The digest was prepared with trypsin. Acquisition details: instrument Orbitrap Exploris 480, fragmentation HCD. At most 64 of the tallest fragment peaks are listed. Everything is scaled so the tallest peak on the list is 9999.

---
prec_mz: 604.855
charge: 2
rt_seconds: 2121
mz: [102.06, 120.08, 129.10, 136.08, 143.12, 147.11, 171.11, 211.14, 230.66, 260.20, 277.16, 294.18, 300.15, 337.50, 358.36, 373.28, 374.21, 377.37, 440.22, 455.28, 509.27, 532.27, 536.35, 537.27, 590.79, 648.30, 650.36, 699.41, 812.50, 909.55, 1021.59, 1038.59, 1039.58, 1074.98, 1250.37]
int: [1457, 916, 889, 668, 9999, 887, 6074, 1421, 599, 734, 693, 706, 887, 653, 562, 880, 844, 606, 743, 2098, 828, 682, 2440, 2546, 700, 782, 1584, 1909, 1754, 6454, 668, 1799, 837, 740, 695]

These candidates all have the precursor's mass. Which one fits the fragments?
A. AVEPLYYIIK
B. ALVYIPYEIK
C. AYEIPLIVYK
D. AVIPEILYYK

A
Compare the matched b and y ions: 11 for A, 2 for B, 1 for C and 4 for D.

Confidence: almost certain
Ions assigned:
102.06: Imm-E
129.10: y1-H2O
136.08: Imm-Y
143.12: a2
147.11: y1
171.11: b2
211.14: PL internal
260.20: y2
277.16: LY internal
300.15: b3
373.28: y3
374.21: PLY internal
440.22: LYY internal
455.28: y7^2+
536.35: y4
537.27: PLYY internal
650.36: PLYYI internal
699.41: y5
812.50: y6
909.55: y7
1038.59: y8